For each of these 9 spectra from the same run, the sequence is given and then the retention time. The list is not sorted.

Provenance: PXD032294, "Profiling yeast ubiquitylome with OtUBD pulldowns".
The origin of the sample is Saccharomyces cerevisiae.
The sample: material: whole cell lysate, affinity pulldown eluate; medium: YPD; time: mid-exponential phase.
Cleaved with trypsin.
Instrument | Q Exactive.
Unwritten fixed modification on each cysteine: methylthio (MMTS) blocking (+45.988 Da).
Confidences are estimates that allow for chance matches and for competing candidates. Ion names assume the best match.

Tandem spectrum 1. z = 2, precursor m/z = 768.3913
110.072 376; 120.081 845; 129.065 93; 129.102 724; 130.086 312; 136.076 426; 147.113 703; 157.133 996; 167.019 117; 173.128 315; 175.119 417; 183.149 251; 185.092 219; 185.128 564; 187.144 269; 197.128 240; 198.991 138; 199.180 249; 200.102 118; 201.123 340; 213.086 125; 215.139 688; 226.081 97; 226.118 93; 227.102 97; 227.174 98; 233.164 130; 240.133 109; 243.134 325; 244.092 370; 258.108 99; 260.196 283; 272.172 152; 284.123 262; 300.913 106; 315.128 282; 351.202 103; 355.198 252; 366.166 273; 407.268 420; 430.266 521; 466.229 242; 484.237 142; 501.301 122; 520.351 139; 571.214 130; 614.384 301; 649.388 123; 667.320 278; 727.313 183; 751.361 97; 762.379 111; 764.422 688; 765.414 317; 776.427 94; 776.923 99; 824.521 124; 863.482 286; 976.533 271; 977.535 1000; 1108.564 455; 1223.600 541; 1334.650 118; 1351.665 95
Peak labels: y8 = 977.54; a2 = 157.13; immonium F = 120.08; y1-H2O = 129.10; y1 = 147.11; int(EI-CO) = 215.14; y6 = 764.42; b2 = 185.13; y10 = 1223.60; y9 = 1108.56; y3 = 407.27; int(QD) = 244.09; int(EI) = 243.13; y1-NH3 = 130.09; y7 = 863.48; y2 = 260.20; int(AQD) = 315.13; y11-H2O^2 = 667.32; y4 = 520.35; y5 = 649.39; y11-NH3 = 1334.65; int(AQ) = 200.10; y11 = 1351.67
Putative peptide: LAQDMNVDEIFLK
Reliability: 0.99
Retention time: 136.5 min

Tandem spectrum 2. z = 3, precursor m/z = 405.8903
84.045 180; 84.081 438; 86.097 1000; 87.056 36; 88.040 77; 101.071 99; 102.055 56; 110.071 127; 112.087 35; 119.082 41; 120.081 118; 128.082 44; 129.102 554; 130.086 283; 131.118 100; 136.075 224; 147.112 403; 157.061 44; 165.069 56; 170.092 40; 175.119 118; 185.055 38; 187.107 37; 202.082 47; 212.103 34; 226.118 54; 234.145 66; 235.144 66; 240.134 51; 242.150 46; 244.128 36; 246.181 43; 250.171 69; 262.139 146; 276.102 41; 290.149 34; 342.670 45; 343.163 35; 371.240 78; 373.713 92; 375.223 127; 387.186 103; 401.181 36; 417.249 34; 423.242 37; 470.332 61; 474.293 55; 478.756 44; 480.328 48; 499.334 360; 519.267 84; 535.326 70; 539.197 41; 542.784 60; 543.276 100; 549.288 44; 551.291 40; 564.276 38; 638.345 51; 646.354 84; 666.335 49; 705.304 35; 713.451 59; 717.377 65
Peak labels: immonium L/I = 86.10; y1-H2O = 129.10; immonium K-NH3 = 84.08; y1 = 147.11; y1-NH3 = 130.09; immonium E-H2O = 84.05; y2 = 262.14; y3 = 375.22; y9-NH3^2 = 543.28; immonium Q = 101.07; immonium D = 88.04; y6 = 717.38; y9-H2O^2 = 542.78; immonium E = 102.06; y4 = 474.29; b2 = 242.15; y8-H2O^2 = 478.76; y7^2 = 423.24; y2-H2O = 244.13; immonium N = 87.06; int(NEV) = 343.16
Putative peptide: LQEKNEVLDK
Reliability: 0.99
Retention time: 38.9 min

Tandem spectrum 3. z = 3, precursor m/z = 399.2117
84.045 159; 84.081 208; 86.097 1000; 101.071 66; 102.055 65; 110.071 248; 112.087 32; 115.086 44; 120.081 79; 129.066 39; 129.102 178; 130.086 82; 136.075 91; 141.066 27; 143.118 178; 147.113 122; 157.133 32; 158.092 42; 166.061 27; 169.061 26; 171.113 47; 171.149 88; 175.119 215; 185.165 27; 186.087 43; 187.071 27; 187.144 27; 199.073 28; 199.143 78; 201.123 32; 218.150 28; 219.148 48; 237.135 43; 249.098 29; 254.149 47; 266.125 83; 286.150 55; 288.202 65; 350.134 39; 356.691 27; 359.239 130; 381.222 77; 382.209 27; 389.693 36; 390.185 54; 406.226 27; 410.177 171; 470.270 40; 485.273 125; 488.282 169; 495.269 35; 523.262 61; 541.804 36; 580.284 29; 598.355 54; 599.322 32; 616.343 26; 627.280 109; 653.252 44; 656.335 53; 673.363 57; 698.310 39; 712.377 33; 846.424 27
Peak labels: immonium L/I = 86.10; immonium H = 110.07; y1 = 175.12; int(GI-CO) = 143.12; b4 = 410.18; y4 = 488.28; immonium E-H2O = 84.05; y3 = 359.24; b2 = 266.13; immonium Q = 101.07; immonium E = 102.06; y2 = 288.20; b5 = 523.26; y6 = 673.36; y6-NH3 = 656.34; int(GI) = 171.11; int(GQ) = 186.09; y1-NH3 = 158.09; y4-H2O = 470.27; a5 = 495.27; immonium R-NH3 = 112.09; b6 = 580.28; b2-NH3 = 249.10; y5 = 616.34
Putative peptide: HQSGIGQEALR
Reliability: 0.99
Retention time: 41.9 min

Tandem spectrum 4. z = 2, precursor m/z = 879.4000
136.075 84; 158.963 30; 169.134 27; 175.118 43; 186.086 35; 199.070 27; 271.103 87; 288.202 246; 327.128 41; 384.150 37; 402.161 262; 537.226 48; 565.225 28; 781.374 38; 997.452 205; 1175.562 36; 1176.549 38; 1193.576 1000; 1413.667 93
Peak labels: y10 = 1193.58; b4 = 402.16; y2 = 288.20; y8 = 997.45; y12 = 1413.67; immonium Y = 136.08; a5 = 537.23; y1 = 175.12; b3-H2O = 327.13; y10-NH3 = 1176.55; y6 = 781.37; b4-H2O = 384.15; y10-H2O = 1175.56; int(QG) = 186.09; b5 = 565.23; b2-H2O = 199.07
Putative peptide: DTQGYPVSETNYDIR
Reliability: 0.99
Retention time: 84.2 min

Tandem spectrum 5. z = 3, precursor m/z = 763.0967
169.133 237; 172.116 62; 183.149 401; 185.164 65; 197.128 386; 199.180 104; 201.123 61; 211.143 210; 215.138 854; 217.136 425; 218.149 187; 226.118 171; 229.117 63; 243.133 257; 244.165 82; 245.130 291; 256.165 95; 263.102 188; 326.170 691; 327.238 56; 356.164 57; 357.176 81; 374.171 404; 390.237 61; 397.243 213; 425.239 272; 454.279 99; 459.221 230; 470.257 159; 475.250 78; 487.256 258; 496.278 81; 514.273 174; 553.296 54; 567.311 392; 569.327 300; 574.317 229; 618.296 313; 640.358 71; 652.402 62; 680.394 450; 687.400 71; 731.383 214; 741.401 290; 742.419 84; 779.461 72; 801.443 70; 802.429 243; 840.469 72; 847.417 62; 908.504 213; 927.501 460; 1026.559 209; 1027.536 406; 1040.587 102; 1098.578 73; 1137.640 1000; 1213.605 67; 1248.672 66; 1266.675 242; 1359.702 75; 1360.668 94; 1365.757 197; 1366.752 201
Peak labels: y10 = 1137.64; a2 = 215.14; int(PLD) = 326.17; y8 = 927.50; int(PLDVAA) = 567.31; y10^2 = 569.33; y6 = 741.40; int(PLDV) = 425.24; b2 = 243.13; y11 = 1266.68; int(PLSV) = 397.24; y12+i = 1366.75; y12 = 1365.76; y9 = 1040.59; y4 = 454.28; int(AAL) = 256.17; int(DVAA) = 357.18; int(PLDVA) = 496.28; y7 = 840.47; y5 = 640.36; y11-H2O = 1248.67
Putative peptide: EIPLDVAALVEPLSVTWHAVK
Reliability: 0.98
Retention time: 165.1 min

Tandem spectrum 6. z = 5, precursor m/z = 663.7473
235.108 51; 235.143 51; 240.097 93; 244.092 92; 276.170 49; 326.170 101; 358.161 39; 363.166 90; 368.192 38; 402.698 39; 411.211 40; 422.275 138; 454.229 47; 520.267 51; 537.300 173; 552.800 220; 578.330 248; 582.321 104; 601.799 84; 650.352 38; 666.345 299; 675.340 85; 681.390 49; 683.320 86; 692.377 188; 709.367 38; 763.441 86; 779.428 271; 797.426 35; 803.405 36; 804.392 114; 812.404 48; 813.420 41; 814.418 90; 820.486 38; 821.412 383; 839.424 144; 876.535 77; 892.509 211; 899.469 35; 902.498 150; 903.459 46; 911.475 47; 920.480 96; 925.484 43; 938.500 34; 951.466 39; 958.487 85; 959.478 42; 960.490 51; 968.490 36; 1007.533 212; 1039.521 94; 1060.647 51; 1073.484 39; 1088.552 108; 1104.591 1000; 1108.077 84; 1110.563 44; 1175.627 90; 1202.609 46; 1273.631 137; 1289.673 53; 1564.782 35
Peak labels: y9 = 1104.59; b7-H2O = 821.41; y5 = 666.35; y6 = 779.43; b5-H2O = 578.33; y9^2 = 552.80; y8 = 1007.53; y7 = 892.51; b6-H2O = 692.38; y4 = 537.30; b7 = 839.42; y3 = 422.28; int(PDL) = 326.17; b8-H2O = 920.48; b2-H2O = 240.10; int(NE) = 244.09; int(YAQ) = 363.17; y10 = 1175.63; int(PDLLED) = 683.32; y16^2 = 958.49; y11 = 1289.67; int(YA) = 235.11; int(FK) = 276.17; int(PINE) = 454.23; b7-H2O^2 = 411.21; int(LED) = 358.16; b3-H2O = 368.19; y12^2 = 709.37; y15-NH3^2 = 899.47; y13 = 1564.78; b8 = 938.50
Putative peptide: EQKPINEVYAQVTHLFQNAPDLLEDFKK
Reliability: 0.99
Retention time: 164.2 min

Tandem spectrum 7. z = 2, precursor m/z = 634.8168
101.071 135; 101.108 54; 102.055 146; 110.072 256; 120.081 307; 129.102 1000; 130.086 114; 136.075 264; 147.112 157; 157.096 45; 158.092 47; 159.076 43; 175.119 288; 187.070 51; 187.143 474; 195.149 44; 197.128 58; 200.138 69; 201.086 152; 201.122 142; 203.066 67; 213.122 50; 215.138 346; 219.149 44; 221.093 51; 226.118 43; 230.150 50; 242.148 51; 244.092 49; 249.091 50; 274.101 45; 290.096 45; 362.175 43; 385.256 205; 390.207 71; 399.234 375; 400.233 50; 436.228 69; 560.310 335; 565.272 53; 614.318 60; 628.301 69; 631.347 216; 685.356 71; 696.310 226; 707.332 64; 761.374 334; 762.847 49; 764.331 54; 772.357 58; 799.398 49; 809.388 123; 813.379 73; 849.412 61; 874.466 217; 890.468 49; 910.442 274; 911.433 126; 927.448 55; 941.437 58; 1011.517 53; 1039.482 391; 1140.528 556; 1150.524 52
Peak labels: y9 = 1140.53; y8 = 1039.48; immonium F = 120.08; y1 = 175.12; y7 = 910.44; y5 = 696.31; immonium E = 102.06; y6 = 809.39; y3 = 436.23; a1 = 101.11; y4 = 565.27; b2 = 230.15; b2-NH3 = 213.12; y1-NH3 = 158.09
Putative peptide: KTETLMENFR
Reliability: 0.99
Retention time: 74.0 min

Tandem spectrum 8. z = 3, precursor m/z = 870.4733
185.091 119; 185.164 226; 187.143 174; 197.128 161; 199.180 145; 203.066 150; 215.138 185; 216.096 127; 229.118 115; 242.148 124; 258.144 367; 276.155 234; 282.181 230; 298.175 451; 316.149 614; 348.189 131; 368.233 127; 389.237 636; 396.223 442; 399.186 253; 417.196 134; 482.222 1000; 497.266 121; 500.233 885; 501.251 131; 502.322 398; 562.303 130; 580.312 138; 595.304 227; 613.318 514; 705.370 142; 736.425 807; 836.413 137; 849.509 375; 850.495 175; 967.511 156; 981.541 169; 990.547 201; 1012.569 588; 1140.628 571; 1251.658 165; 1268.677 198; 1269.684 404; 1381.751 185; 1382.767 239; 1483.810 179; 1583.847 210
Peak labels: b5-H2O = 500.23; y6 = 736.43; y3 = 389.24; b3 = 316.15; y8 = 1012.57; y9 = 1140.63; b6-H2O = 613.32; int(PALN) = 396.22; y4 = 502.32; y7 = 849.51; y2-H2O = 258.14; b4-H2O = 399.19; y2 = 276.16; int(IPA) = 282.18; y13 = 1583.85; y10 = 1268.68; y11 = 1381.75; int(IT) = 215.14; int(IT-CO) = 187.14; y17-NH3^2 = 981.54; y10-NH3 = 1251.66; int(IT-H2O) = 197.13; b2 = 203.07; b4 = 417.20; int(LSF) = 348.19; y9-NH3^2 = 562.30; int(NT) = 216.10; int(LQ) = 242.15; int(DI) = 229.12
Putative peptide: SDITTIPALNTTLQQYLSFILEK
Reliability: 0.99
Retention time: 173.6 min

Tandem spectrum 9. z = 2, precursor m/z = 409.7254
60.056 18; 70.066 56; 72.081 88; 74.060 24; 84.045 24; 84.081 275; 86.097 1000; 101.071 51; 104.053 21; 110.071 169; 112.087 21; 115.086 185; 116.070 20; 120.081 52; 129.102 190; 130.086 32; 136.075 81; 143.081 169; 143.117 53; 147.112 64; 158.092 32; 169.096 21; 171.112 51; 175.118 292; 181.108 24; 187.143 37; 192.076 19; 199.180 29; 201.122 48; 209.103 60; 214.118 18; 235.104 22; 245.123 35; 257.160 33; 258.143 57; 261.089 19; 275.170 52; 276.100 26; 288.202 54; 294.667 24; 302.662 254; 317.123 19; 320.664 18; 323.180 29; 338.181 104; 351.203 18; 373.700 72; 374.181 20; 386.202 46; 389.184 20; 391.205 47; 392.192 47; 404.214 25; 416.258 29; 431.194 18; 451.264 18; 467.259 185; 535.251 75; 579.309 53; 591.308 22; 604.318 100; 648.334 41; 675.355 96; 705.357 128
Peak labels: immonium L/I = 86.10; immonium K-NH3 = 84.08; y1-H2O = 129.10; y6 = 705.36; y4 = 535.25; y1 = 147.11; y2-NH3 = 258.14; a2 = 143.12; y2 = 275.17; b2 = 171.11; immonium Q = 101.07; y3-H2O = 386.20; y5 = 648.33; y2-H2O = 257.16; y1-NH3 = 130.09; y3 = 404.21; immonium E-H2O = 84.05; immonium M = 104.05; int(GIME) = 431.19
Putative peptide: LGIMEQK
Reliability: 0.99
Retention time: 55.5 min